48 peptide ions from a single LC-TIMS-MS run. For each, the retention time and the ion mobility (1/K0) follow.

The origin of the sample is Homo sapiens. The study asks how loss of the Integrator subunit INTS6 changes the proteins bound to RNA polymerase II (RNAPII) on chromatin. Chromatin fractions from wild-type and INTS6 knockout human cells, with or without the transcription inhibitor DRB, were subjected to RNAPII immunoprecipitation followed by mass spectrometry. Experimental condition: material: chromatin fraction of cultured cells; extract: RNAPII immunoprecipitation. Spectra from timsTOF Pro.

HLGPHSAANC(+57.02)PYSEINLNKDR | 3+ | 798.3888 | 15.3 min | 0.945
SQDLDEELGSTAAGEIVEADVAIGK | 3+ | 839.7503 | 38.7 min | 1.060
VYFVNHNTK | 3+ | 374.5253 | 11.0 min | 0.698
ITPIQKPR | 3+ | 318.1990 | 9.0 min | 0.680
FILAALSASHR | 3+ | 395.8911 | 26.5 min | 0.752
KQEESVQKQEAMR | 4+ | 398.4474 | 5.8 min | 0.708
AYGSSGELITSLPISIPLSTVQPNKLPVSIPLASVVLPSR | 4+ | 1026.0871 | 42.8 min | 1.225
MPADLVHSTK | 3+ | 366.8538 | 13.0 min | 0.708
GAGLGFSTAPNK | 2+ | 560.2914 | 17.4 min | 0.862
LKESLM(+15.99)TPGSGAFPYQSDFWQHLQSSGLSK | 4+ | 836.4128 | 34.0 min | 0.955
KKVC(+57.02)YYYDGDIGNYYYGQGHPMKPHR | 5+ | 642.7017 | 18.1 min | 0.885
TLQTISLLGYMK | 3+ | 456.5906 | 36.4 min | 0.773
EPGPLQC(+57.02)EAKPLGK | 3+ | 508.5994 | 15.5 min | 0.809
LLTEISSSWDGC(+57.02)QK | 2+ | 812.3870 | 26.6 min | 1.029
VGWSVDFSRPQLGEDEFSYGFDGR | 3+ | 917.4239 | 36.5 min | 0.982
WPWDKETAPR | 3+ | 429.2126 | 24.2 min | 0.713
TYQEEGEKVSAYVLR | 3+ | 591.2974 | 23.1 min | 0.860
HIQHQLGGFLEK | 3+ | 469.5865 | 16.7 min | 0.801
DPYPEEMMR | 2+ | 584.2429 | 21.1 min | 0.858
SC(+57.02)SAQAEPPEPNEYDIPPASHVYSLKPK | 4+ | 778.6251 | 23.3 min | 0.952
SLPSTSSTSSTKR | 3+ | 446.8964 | 6.8 min | 0.753
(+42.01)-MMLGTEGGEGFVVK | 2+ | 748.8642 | 39.6 min | 1.039
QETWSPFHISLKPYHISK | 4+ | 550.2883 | 28.3 min | 0.828
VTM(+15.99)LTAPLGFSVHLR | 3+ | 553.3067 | 31.5 min | 0.876
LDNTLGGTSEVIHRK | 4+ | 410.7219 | 14.1 min | 0.718
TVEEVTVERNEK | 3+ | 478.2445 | 10.1 min | 0.776
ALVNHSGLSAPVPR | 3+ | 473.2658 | 17.3 min | 0.804
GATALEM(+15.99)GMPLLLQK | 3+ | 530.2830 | 33.9 min | 0.800
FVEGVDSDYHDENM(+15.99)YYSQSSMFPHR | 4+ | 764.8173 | 24.1 min | 0.939
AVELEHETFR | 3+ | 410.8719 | 15.8 min | 0.745
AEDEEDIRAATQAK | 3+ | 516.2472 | 12.1 min | 0.809
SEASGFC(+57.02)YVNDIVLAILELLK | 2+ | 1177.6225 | 43.2 min | 1.289
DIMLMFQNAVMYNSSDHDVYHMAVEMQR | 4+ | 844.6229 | 42.3 min | 0.985
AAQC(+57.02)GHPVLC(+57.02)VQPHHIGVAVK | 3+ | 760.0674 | 17.2 min | 0.966
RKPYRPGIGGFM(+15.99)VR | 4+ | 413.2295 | 14.4 min | 0.761
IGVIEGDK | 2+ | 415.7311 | 15.9 min | 0.762
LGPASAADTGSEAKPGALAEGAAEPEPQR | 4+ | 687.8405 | 18.5 min | 0.939
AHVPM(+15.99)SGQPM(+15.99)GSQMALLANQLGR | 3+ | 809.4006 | 26.5 min | 0.930
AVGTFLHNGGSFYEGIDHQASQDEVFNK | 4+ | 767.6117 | 28.2 min | 0.934
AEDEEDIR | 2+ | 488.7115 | 8.4 min | 0.774
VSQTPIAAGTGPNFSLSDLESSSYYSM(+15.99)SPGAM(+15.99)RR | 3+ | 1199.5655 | 32.0 min | 1.098
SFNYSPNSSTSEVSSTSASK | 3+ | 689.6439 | 16.5 min | 0.903
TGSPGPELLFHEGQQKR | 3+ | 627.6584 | 19.6 min | 0.859
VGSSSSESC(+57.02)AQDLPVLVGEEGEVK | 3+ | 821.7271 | 29.2 min | 1.007
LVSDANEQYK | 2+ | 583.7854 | 10.3 min | 0.845
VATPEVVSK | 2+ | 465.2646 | 12.5 min | 0.777
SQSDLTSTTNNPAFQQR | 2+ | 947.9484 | 17.4 min | 1.067
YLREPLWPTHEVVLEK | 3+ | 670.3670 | 26.3 min | 0.868